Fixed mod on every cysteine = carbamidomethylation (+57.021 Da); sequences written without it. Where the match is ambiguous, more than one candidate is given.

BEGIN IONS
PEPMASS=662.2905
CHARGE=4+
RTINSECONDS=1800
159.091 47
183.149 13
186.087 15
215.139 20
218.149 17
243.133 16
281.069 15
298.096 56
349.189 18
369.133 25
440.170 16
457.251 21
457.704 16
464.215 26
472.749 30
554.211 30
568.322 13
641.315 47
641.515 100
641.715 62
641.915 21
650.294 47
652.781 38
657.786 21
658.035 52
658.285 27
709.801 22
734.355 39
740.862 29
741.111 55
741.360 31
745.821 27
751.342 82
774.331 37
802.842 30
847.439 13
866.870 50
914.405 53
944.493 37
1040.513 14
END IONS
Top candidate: CHAANPNGRYYWGGQYTWDMAK [very high, 99%]
Modifications: only the fixed ones; Mass error: +0.0 ppm; Matched intensity: 55%; Bonds covered: 14 of 21; Neutral mass: 2645.133 Da; Residues whose order the peaks leave open: C1-H2, P6-Y11, A21-K22
Annotation:
751.342 y6
298.096 b2
914.405 y7
658.035 prec-NH3⁴⁺
866.870 b15²⁺
650.294 y5
159.091 Imm-W
652.781 b11²⁺
774.331 b13²⁺
554.211 b5
802.842 b14²⁺
658.285 prec-NH3⁴⁺+i
745.821 b12²⁺
464.215 y4
369.133 b3
657.786 prec-H2O⁴⁺
349.189 y3
218.149 y2
440.170 b4
457.704 y7²⁺
186.087 int. AN
Apparently also in the isolation window: GHLFLQTDQPIYNPGQR [z=3] - y4 457.251, b5 568.322, y6 734.355, y7 847.439, y8 944.493, b9 1040.513

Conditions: Sample conditions: material: plasma. Digested with trypsin. These are HCD spectra.